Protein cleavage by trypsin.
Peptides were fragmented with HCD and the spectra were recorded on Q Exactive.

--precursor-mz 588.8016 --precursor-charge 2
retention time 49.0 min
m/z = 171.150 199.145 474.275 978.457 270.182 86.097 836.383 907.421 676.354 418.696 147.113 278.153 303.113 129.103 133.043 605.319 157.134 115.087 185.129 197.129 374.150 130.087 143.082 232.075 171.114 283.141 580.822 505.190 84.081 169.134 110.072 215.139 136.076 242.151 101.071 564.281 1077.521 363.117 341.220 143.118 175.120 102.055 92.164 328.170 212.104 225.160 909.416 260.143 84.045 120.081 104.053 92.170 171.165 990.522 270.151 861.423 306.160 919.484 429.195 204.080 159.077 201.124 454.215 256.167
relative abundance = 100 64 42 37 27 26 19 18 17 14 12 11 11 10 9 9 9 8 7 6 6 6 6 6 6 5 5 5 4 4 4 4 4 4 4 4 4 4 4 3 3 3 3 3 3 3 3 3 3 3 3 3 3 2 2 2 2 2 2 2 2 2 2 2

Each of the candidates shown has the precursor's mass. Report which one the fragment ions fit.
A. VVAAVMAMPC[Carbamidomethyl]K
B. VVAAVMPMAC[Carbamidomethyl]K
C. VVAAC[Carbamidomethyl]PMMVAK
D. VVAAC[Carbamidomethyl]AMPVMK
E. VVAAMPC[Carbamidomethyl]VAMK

Which one? D, VVAAC[Carbamidomethyl]AMPVMK.

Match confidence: 0.99
Matched peaks: 84.081 is imm. K-NH3, 104.053 is imm. M, 115.087 is internal AA-CO, 129.103 is y(1)-H2O, 130.087 is y(1)-NH3, 133.043 is imm. C(cam), 143.082 is internal AA, 143.118 is internal VA-CO, 147.113 is y(1), 169.134 is internal PV-CO, 171.114 is internal VA, 171.150 is a(2), 197.129 is internal PV, 199.145 is b(2), 204.080 is internal AC[Carbamidomethyl]-CO, 232.075 is internal AC[Carbamidomethyl], 242.151 is internal VAA, 260.143 is y(2)-H2O, 270.182 is b(3), 278.153 is y(2), 303.113 is internal AAC[Carbamidomethyl], 328.170 is internal MPV, 341.220 is b(4), 363.117 is internal C[Carbamidomethyl]AM, 374.150 is internal AAC[Carbamidomethyl]A, 418.696 is y(7)++, 454.215 is y(8)++, 474.275 is y(4), 605.319 is y(5), 676.354 is y(6), 836.383 is y(7), 907.421 is y(8), 978.457 is y(9), 1077.521 is y(10)